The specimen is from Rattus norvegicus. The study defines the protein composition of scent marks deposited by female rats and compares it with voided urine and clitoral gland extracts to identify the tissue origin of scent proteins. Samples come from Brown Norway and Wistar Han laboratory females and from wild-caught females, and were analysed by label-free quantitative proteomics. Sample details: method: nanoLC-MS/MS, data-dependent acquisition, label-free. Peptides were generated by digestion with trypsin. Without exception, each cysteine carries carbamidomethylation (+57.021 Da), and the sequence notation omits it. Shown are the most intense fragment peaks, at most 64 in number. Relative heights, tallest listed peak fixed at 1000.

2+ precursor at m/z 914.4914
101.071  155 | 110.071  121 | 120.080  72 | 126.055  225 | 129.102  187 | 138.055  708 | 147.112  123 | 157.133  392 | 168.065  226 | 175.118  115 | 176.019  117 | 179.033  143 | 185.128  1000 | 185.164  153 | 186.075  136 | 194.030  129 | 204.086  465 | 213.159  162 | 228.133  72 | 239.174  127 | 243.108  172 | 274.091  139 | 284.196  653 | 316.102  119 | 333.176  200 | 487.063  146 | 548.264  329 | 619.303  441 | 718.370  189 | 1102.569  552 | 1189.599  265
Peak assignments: 101.071 [imm. Q] | 129.102 [y1-H2O] | 147.112 [y1] | 157.133 [a2] | 185.128 [b2] | 185.164 [int. IV-CO] | 213.159 [int. IV] | 228.133 [int. LN] | 243.108 [int. NQ] | 284.196 [b3] | 333.176 [y3] | 548.264 [y5] | 619.303 [y6] | 718.370 [y7] | 1102.569 [y11] | 1189.599 [y12]
Candidate peptides:
- AIVLNQSPSSIVASQGEK (99%)
Modifications: none
Chemical formula: C78H134N22O28
Mass error: -3.0 ppm
Backbone bonds with an ion: 9 of 17
Protein match: Ig-like domain-containing protein (A0ABK0M4U1)
Residues the ladder does not order: A1-I2, L4-Q6, P8-I11, S14-Q15, G16-E17